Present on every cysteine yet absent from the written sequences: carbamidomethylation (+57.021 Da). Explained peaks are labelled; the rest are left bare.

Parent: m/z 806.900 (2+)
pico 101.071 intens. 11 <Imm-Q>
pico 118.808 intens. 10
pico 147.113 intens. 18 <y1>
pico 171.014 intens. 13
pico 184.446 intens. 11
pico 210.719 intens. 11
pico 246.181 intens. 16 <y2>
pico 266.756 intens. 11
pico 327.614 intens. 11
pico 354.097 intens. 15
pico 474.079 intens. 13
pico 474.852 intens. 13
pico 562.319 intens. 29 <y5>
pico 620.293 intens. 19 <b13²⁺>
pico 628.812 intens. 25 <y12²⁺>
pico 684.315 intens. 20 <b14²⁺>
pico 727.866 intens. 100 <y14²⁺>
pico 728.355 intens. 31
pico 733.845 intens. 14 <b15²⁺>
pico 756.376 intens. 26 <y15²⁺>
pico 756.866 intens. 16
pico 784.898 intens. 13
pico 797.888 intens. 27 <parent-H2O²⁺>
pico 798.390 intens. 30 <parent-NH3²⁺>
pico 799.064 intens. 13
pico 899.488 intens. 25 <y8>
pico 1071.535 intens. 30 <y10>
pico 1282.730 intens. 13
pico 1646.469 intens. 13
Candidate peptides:
1) TGPTGQGDTHVSTQVK (99%)
Modified residues: none; Formula: C66H109N21O26; Share of listed intensity explained: 65%; Cleavages seen: 9 of 15; Precursor neutral mass: 1611.785 Da; Order taken from the database: P3-T4, G5-Q6, G7-D8, T9-V11, S12-T13

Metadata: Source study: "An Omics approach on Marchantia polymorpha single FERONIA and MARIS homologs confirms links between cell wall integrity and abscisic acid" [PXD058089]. The material is from Marchantia polymorpha. Sample conditions: run type: fraction series; material: thallus with rhizoids; pooled conditions: Tak-1, Tak-2, Mpfer-1, Mpmri-1; extract: strong cation exchange fractionation; fraction: SCX fraction 6. Proteins were cut into peptides with trypsin. Mass spectrometer: Q Exactive Plus. Fragmentation method: HCD.